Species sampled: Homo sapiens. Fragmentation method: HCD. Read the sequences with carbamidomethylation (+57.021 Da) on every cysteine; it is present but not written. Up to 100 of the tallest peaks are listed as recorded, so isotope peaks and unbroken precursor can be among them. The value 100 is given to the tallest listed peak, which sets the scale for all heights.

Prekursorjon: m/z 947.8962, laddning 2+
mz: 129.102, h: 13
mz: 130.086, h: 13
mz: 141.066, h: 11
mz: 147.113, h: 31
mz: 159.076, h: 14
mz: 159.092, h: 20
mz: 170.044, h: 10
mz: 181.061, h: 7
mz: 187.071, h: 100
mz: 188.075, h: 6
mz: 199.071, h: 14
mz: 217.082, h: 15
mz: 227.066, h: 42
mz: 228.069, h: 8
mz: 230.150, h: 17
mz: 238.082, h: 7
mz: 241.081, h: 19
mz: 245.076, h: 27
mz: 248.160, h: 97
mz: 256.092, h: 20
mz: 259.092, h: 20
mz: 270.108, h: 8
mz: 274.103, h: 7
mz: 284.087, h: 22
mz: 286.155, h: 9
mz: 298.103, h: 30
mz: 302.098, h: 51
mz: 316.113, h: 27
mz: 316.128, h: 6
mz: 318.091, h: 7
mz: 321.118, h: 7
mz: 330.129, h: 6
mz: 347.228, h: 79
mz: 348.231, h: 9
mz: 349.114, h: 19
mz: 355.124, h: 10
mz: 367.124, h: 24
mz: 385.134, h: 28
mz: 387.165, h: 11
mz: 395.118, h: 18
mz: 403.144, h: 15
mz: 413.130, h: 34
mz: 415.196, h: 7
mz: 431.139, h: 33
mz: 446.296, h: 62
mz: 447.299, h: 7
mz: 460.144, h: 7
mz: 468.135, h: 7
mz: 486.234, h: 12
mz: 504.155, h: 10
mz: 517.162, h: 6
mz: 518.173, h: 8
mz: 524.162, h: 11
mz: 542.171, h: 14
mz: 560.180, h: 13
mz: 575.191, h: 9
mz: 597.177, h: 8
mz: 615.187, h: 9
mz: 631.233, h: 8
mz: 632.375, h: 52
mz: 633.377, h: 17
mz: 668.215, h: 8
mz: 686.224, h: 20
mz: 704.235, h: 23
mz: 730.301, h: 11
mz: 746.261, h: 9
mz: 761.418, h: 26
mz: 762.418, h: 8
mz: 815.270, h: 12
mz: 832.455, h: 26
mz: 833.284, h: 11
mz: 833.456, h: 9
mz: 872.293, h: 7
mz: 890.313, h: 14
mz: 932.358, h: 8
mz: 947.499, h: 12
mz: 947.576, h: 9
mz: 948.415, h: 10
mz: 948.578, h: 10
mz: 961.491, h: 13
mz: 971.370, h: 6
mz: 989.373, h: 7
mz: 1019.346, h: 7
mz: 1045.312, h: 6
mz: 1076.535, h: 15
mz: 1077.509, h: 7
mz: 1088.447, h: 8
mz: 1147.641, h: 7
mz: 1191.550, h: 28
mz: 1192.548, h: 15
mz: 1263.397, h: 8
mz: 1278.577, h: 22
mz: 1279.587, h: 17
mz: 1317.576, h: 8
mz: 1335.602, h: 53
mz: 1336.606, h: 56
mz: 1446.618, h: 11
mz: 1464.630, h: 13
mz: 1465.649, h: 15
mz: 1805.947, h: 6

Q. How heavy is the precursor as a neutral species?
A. Subtract 1.00728 from the m/z and multiply the result by 2: 1893.778 Da.

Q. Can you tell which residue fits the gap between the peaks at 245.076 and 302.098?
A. The residue matching the gap of 57.022 is glycine (G), residue mass 57.021.

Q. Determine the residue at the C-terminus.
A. Lysine (K).

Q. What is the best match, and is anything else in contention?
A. EDGEEGSDDEAEWVVTK
Confidence: 99%
Other candidates: none in contention

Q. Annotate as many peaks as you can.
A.
129.10 y1-H2O+
130.09 y1-NH3+
147.11 y1+
159.08 int(GE-CO)
159.09 imm. W
187.07 int(GE)
188.08 int(GE) isotope
217.08 a2+
227.07 b2-H2O+
228.07 b2-H2O+ isotope
230.15 y2-H2O+
241.08 int(EE-H2O)
245.08 b2+
248.16 y2+
259.09 int(EE)
274.10 a3+
284.09 b3-H2O+
286.16 int(WV)
298.10 int(GEE-H2O)
302.10 b3+
316.11 int(GEE)
316.13 int(EW)
318.09 int(SDD)
330.13 int(EAE)
347.23 y3+
348.23 y3+ isotope
387.17 int(AEW)
403.14 a4+
413.13 b4-H2O+
415.20 int(EWV)
431.14 b4+
446.30 y4+
447.30 y4+ isotope
486.23 int(AEWV)
542.17 b5-H2O+
560.18 b5+
632.38 y5+
633.38 y5+ isotope
686.22 b7-H2O+
704.24 b7+
761.42 y6+
762.42 y6+ isotope
832.46 y7+
833.46 y7+ isotope
961.49 y8+
1045.31 b10-H2O+
1191.55 y10+
1192.55 y10+ isotope
1278.58 y11+
1279.59 y11+ isotope
1335.60 y12+
1336.61 y12+ isotope

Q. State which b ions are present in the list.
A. b2, b3, b4, b5 and b7.

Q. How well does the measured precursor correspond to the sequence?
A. The mass error is +1.4 ppm, as the calculated m/z is 947.8949.

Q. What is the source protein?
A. EH domain-containing protein 2 (EHD2, Q9NZN4), residues 432 to 448.

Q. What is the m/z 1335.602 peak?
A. mz=1335.602; ion=y12+; description=the last 12 residues (GSDDEAEWVVTK), charge 1+